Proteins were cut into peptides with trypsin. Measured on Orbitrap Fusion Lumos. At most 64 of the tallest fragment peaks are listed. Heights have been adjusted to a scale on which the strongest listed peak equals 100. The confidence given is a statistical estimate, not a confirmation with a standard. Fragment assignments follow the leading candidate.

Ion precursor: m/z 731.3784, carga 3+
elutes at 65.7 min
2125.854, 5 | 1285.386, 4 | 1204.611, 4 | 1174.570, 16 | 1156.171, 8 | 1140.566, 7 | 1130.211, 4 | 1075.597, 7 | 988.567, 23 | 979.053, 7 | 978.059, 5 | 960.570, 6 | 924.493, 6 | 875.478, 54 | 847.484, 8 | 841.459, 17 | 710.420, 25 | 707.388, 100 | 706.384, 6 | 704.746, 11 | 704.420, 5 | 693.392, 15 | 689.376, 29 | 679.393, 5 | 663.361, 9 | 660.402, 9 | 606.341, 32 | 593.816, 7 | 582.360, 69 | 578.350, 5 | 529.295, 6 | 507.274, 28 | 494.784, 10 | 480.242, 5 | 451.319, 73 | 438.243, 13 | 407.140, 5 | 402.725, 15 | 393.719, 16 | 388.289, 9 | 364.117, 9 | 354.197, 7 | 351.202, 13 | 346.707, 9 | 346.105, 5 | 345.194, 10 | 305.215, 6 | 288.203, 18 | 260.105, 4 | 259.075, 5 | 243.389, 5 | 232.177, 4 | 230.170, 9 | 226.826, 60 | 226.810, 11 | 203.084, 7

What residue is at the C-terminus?
Lysine (K).

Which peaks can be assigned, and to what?
451.319 y1+
582.360 y2+
710.420 y3+
841.459 y4+
507.274 b2+
606.341 b3+
707.388 b4+
875.478 b6+
988.567 b7+
1075.597 b8+
693.392 y3-NH3+
924.493 y5-CH4SO+
1140.566 y7-CH4SO+
689.376 b4-H2O+
578.350 a3+
679.393 a4+
847.484 a6+
960.570 a7+
260.105 MQ internal
346.105 SEM[Oxidation]-H2O internal
364.117 SEM[Oxidation] internal
407.140 M[Oxidation]MQ internal
305.215 tag ion

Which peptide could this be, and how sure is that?
[TMTpro]-SDVTPALSEM[Oxidation]MQMK[TMTpro]
How sure: high, 98%

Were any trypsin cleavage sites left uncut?
No, none.

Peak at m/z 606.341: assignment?
Peak m/z 606.341 -> b3+: the first 3 residues (SDV), charge 1+.